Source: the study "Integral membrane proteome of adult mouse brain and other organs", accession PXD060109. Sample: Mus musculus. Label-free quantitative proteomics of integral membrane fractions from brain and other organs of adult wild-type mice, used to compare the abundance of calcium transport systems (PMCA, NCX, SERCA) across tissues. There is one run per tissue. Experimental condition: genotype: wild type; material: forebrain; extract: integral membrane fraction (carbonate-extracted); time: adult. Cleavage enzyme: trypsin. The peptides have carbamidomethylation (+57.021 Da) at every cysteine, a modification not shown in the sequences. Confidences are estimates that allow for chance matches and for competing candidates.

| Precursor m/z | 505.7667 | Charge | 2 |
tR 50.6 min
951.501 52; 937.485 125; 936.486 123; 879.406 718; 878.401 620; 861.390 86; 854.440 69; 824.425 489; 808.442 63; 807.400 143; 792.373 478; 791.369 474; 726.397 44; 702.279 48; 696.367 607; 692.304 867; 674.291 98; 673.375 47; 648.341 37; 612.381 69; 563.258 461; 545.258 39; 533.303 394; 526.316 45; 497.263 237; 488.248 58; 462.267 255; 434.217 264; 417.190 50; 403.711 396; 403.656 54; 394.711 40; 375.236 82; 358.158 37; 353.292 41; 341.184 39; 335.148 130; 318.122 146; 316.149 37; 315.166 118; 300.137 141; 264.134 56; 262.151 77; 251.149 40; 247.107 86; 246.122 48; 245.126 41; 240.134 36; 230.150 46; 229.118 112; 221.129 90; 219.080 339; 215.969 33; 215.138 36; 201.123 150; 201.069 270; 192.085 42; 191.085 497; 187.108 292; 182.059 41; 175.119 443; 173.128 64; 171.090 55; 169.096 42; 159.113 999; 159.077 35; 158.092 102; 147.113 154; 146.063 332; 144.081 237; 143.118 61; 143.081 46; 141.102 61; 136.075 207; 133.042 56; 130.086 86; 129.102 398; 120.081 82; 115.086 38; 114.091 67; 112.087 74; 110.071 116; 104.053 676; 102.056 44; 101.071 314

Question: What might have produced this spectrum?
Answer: SVQYASLSR 99%

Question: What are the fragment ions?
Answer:
y1 +R 175.119
y2 +S 262.151
y3 +L 375.236
y4 +S 462.267
y5 +A 533.303
y6 +Y 696.367
y7 +Q 824.425
b2 +SV 187.108
b3 +Q 315.166
y1-NH3 158.092
y2-NH3 245.126
y7-NH3 807.400
y7-H2O(2+) 403.711
b2-H2O 169.096
a2 159.113
imm. Q 101.071
imm. R-NH3 112.087
imm. Y 136.075

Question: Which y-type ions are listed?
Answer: y1, y2, y3, y4, y5, y6 and y7.

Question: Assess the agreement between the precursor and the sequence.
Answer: The m/z calculates to 505.7669, so the error is -0.4 ppm.

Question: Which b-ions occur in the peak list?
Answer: b2 and b3.

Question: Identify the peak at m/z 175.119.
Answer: That peak, m/z 175.119, is y1: the last residue (R), charge 1+.